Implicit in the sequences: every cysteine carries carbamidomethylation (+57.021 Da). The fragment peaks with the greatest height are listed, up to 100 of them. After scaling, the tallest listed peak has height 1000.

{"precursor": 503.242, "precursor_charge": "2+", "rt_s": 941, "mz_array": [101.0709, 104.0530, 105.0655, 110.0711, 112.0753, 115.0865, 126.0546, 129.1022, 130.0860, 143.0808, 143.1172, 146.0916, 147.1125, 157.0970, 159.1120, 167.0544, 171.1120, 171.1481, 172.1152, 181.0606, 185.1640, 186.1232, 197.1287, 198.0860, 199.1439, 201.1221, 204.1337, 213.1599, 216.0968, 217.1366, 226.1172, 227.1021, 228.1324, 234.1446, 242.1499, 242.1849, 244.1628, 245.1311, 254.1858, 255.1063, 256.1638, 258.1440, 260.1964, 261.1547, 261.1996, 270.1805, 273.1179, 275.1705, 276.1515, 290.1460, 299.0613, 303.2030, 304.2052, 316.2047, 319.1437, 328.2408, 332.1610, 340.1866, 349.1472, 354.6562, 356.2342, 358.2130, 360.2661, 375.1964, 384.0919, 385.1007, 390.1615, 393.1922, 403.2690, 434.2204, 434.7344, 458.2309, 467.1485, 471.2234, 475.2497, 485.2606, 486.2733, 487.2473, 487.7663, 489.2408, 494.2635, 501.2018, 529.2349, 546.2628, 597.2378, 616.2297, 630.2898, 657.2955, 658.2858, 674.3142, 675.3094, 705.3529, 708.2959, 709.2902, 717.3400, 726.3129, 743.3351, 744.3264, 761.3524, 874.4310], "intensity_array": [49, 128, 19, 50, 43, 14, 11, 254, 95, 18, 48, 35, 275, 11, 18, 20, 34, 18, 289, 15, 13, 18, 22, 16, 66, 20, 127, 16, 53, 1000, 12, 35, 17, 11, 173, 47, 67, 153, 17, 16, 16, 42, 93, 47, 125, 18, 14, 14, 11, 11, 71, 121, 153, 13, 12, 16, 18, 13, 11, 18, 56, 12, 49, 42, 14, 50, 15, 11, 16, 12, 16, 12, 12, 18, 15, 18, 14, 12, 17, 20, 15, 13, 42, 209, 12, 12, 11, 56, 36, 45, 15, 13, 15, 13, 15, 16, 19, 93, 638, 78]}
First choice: MISQGNNNK, probability 0.99
Formula: C39H68N14O15S
Theoretical neutral mass: 1004.4709 Da
Backbone bonds with an ion: 8 of 8
Protein match: CCR4-NOT transcription complex subunit 10 (CNOT10, Q9H9A5)
Protein positions: 178-186
Species: Homo sapiens
Observed mass: 1004.469 Da
Order not shown by the fragments: none
Labelled peaks: Imm-Q = 101.0709; Imm-M = 104.0530; y(1)-18 = 129.1022; y(1)-17 = 130.0860; y(1) = 147.1125; internal SQ-18 = 198.0860; internal IS = 201.1221; internal SQ = 216.0968; a(2) = 217.1366; b(2) = 245.1311; internal SQG-18 = 255.1063; y(2) = 261.1547; internal SQG = 273.1179; b(3) = 332.1610; y(3) = 375.1964; y(4) = 489.2408; y(5)-17 = 529.2349; y(5) = 546.2628; y(6)-17 = 657.2955; y(6) = 674.3142; y(7)-18 = 743.3351; y(7)-17 = 744.3264; y(7) = 761.3524; y(8) = 874.4310

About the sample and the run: Sample species: Homo sapiens. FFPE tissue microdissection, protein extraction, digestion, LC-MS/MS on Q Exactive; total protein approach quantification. The sample: material: colorectal tissue, microdissected cells (FFPE); clinical group: adenoma. The enzyme used for digestion was trypsin. Fragmentation = HCD.